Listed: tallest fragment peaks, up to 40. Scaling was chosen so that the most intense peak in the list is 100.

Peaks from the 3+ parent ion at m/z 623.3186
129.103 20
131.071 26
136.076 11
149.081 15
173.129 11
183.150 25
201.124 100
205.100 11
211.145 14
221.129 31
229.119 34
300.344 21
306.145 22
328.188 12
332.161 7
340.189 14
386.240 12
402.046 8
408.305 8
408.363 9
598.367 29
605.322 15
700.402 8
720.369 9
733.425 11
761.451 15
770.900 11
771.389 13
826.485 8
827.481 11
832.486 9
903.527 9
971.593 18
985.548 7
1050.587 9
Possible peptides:
1. DIVTMEEFAVKLESTR | 0.99
Calculated mass: 1866.9397 Da; Precursor mass error: -3.1 ppm; Intensity explained: 38%; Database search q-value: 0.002; Species: Plasmodium falciparum
Assigned peaks: y5 = 605.32, y6 = 733.43, y7 = 832.49, y8 = 903.53, y9 = 1050.59, y12^2 = 720.37, y13^2 = 770.90, b2 = 229.12, b3 = 328.19, a2 = 201.12, int(VTM) = 332.16

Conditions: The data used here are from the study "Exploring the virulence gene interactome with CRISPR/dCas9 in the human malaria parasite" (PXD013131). Sample source (organism): Plasmodium falciparum 3D7. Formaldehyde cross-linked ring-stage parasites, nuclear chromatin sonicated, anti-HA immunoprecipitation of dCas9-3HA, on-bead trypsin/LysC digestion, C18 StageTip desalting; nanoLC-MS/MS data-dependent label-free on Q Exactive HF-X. The peptides result from digestion with trypsin. These are HCD spectra acquired on Q Exactive HF-X.